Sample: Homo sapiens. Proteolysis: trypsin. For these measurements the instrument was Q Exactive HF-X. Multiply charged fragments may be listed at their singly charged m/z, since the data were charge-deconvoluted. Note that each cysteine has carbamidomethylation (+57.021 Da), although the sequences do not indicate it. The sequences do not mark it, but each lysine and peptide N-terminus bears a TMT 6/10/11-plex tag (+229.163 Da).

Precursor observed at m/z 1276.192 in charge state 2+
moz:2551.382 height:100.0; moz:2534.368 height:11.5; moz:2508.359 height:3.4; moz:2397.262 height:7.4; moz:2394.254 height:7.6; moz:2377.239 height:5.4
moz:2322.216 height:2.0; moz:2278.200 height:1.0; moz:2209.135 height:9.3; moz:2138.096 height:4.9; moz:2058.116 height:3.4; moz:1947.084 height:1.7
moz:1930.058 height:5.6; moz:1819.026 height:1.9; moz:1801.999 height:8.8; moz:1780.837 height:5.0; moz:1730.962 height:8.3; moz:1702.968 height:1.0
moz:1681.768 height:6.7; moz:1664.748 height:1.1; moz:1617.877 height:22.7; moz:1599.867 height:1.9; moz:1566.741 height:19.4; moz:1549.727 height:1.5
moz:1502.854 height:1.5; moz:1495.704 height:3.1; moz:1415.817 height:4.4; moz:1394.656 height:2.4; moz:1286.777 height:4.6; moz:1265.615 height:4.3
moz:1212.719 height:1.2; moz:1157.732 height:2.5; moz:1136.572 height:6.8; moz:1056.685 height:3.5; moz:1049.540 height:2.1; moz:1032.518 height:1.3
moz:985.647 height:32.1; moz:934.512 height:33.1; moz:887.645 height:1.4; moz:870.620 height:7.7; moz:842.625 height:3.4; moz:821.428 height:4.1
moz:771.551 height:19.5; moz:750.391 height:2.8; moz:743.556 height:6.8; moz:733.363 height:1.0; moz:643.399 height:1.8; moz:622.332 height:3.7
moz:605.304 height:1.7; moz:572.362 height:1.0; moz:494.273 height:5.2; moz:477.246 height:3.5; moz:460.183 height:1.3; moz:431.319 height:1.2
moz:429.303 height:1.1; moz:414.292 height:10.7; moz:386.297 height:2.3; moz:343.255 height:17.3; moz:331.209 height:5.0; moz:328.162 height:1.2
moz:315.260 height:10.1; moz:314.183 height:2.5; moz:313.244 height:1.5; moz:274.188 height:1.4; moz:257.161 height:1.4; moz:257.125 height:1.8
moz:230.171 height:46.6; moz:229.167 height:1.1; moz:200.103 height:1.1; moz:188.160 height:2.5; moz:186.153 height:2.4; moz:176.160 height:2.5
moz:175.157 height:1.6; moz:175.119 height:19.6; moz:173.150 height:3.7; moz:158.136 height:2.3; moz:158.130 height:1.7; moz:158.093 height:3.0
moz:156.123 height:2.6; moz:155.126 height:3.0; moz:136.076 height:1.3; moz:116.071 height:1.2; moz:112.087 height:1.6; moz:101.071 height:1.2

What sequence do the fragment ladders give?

The precursor is at m/z 1276.192, its charge is 2+, and its neutral mass is 2550.369 Da.

y series, C-terminal residue first, counted from water plus a proton (19.018):
y1 175.119: +156.101 = R
y2 274.188: +99.069 = V
y3 331.209: +57.021 = G
y4 494.273: +163.064 = Y
y5 622.332: +128.059 = Q
y6 750.391: +128.059 = Q
y7 821.428: +71.037 = A
y8 934.512: +113.084 = L/I
y9 1049.540: +115.028 = D
y10 1136.572: +87.032 = S
y11 1265.615: +129.043 = E
y12 1394.656: +129.041 = E
y13 1495.704: +101.048 = T
y14 1566.741: +71.037 = A
y15 1681.768: +115.027 = D
y16 1780.837: +99.069 = V
y17 2138.096: +357.259 = K(+229.16)
y18 2209.135: +71.039 = A
Beyond the last y ion, up to the whole peptide (MH+): 342.24 = L/I with the terminal +229.16

With a proton (1.007) as the starting point, the b ladder from the N-terminus reads:
b1 343.255: +342.248 = L/I with the terminal +229.16
b2 414.292: +71.037 = A
b3 771.551: +357.259 = K(+229.16)
b4 870.620: +99.069 = V
b5 985.647: +115.027 = D
b6 1056.685: +71.038 = A
b7 1157.732: +101.047 = T
b8 1286.777: +129.045 = E
b9 1415.817: +129.040 = E
b10 1502.854: +87.037 = S
b11 1617.877: +115.023 = D
b12 1730.962: +113.085 = L/I
b13 1801.999: +71.037 = A
b14 1930.058: +128.059 = Q
b15 2058.116: +128.058 = Q
b17 2278.200: +220.084 = a gap, perhaps G + Y
What remains between the final b ion and the whole peptide (MH+, less water)? 255.17 = a gap, perhaps R + V

The matched peptide is LAKVDATEESDLAQQYGVR, calculated mass 2550.370 Da. The masses do not tell L from I, so that choice is not read from the ladders.

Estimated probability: 99%
Annotated peaks: [(101.071, "imm. Q"), (112.087, "imm. R-NH3"), (136.076, "imm. Y"), (158.093, "y1-NH3"), (175.119, "y1"), (200.103, "AQ internal"), (230.171, "intact tag"), (257.125, "QQ internal"), (257.161, "y2-NH3"), (274.188, "y2"), (314.183, "y3-NH3"), (315.260, "a1"), (328.162, "AQQ internal"), (331.209, "y3"), (343.255, "b1"), (386.297, "a2"), (414.292, "b2"), (429.303, "AK internal"), (477.246, "y4-NH3"), (494.273, "y4"), (572.362, "KVD internal"), (605.304, "y5-NH3"), (622.332, "y5"), (643.399, "AKVD internal"), (733.363, "y6-NH3"), (743.556, "a3"), (750.391, "y6"), (771.551, "b3"), (821.428, "y7"), (842.625, "a4"), (870.620, "b4"), (934.512, "y8"), (985.647, "b5"), (1032.518, "y9-NH3"), (1049.540, "y9"), (1056.685, "b6"), (1136.572, "y10"), (1157.732, "b7"), (1265.615, "y11"), (1286.777, "b8"), (1394.656, "y12"), (1415.817, "b9"), (1495.704, "y13"), (1502.854, "b10"), (1549.727, "y14-NH3"), (1566.741, "y14"), (1599.867, "b11-H2O"), (1617.877, "b11"), (1664.748, "y15-NH3"), (1681.768, "y15"), (1702.968, "a12"), (1730.962, "b12"), (1780.837, "y16"), (1801.999, "b13"), (1930.058, "b14"), (2058.116, "b15"), (2138.096, "y17"), (2209.135, "y18"), (2278.200, "b17"), (2551.382, "precursor")]